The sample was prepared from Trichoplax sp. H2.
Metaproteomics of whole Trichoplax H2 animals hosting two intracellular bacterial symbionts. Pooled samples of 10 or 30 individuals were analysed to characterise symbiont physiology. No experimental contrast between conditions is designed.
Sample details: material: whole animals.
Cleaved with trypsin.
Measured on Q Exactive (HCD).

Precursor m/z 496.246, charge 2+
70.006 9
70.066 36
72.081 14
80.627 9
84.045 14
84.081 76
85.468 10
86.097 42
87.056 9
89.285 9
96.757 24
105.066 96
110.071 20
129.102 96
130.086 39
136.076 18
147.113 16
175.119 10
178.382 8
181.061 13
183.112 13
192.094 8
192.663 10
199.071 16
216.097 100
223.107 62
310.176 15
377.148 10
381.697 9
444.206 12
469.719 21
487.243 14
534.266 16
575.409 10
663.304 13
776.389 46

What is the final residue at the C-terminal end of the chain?
K = lysine.

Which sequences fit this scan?
1. SQLESHYK (0.99)

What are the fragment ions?
147.113 y1, 310.176 y2, 534.266 y4, 663.304 y5, 776.389 y6, 216.097 b2, 129.102 y1-H2O, 130.086 y1-NH3, 199.071 b2-NH3, 487.243 precursor-H2O(2+), 84.045 imm. E-H2O, 84.081 imm. K-NH3, 86.097 imm. L/I, 110.071 imm. H, 136.076 imm. Y

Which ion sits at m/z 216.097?
That peak, m/z 216.097, is b2: the first 2 residues (SQ), charge 1+.

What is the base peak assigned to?
The ion b2 gives the peak at m/z 216.097; it corresponds to the first 2 residues (SQ), charge 1+.

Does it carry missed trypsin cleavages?
None.